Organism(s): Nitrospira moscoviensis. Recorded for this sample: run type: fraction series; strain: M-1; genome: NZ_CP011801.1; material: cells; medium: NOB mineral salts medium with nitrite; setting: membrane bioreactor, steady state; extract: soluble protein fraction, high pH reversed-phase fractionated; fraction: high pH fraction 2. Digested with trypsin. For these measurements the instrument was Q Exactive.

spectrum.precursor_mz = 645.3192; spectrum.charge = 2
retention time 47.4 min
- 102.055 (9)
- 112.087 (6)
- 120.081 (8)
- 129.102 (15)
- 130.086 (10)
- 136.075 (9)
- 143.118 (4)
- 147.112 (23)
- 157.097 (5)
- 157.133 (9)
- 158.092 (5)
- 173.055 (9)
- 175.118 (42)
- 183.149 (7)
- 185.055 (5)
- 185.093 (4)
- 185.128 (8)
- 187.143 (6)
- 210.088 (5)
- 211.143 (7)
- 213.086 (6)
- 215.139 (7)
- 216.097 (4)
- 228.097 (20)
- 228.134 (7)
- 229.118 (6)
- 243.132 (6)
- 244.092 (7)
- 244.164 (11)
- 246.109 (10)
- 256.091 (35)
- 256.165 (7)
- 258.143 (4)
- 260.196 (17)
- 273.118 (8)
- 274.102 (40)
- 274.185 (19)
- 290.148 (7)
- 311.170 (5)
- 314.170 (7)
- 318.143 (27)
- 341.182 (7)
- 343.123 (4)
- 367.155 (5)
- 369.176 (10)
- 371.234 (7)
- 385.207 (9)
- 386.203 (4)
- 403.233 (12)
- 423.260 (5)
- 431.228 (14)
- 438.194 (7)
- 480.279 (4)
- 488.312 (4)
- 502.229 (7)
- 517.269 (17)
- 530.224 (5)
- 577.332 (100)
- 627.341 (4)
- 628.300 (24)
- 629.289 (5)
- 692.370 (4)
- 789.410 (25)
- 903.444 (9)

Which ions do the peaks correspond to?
[(147.112, "y1"), (260.196, "y2"), (423.260, "y3"), (480.279, "y4"), (577.332, "y5"), (789.410, "y7"), (903.444, "y8"), (173.055, "b2"), (274.102, "b3"), (129.102, "y1-H2O"), (130.086, "y1-NH3"), (386.203, "y7-H2O 2+"), (256.091, "b3-H2O"), (369.176, "b4-H2O"), (246.109, "a3"), (185.093, "internal-PD-CO"), (187.143, "internal-TL-CO"), (213.086, "internal-PD"), (215.139, "internal-TL"), (228.134, "internal-LN"), (318.143, "internal-PGY"), (431.228, "internal-PGYI"), (530.224, "internal-PDPGY"), (136.075, "imm. Y")]

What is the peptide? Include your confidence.
DGTLNPDPGYIK
Estimated confidence: almost certain

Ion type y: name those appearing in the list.
y1, y2, y3, y4, y5, y7 and y8.

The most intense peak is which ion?
m/z 577.332 corresponds to y5, i.e. the last 5 residues (PGYIK), charge 1+.

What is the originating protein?
lipopolysaccharide heptosyltransferase II (gmhB, A0A0K2GGF9), residues 399 to 410.